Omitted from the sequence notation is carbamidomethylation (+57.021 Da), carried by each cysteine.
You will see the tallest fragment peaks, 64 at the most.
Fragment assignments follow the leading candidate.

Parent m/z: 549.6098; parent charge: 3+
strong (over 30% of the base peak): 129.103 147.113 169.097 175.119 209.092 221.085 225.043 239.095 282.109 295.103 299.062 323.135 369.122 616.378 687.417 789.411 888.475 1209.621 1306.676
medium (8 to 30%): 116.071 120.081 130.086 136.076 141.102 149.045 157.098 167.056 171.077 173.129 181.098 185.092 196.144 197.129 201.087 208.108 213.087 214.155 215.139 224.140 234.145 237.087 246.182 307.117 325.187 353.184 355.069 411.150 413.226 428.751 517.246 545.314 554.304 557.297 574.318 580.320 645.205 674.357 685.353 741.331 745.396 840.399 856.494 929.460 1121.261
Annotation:
y1-H2O 129.103
y7 789.411
b2-NH3 209.092
y1 147.113
b3-H2O 323.135
y8 888.475
y11 1209.621
y12 1306.676
y1-NH3 130.086
y6-NH3 685.353
b8-H2O 840.399
b7-H2O 741.331
y2 246.182
b2-H2O 208.108
y5 574.318
y5-NH3 557.297
b5-H2O 517.246
Likeliest peptide: QPDPPSHVSQAEQVK (very high, 99%)
Mods: none; Chemical formula: C70H111N21O25; Calculated monoisotopic mass: 1645.8060 Da; Mass error: +1.0 ppm; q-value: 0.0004; Protein match: Calpastatin (Cast, P51125); Location: 382-396; Measured neutral mass: 1645.808 Da; Residues the ladder does not order: Q1-D3, P5-H7, S9-Q10, A11-Q13

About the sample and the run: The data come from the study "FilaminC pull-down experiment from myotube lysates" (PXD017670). Organisms in this study: Homo sapiens and Mus musculus. Conditions of this sample: strain: C2 myotubes; material: myotube lysate pull-down eluate (gel band). The enzyme used for digestion was trypsin. Measured on Q Exactive. Note that fragments of known charge are reported as if singly charged.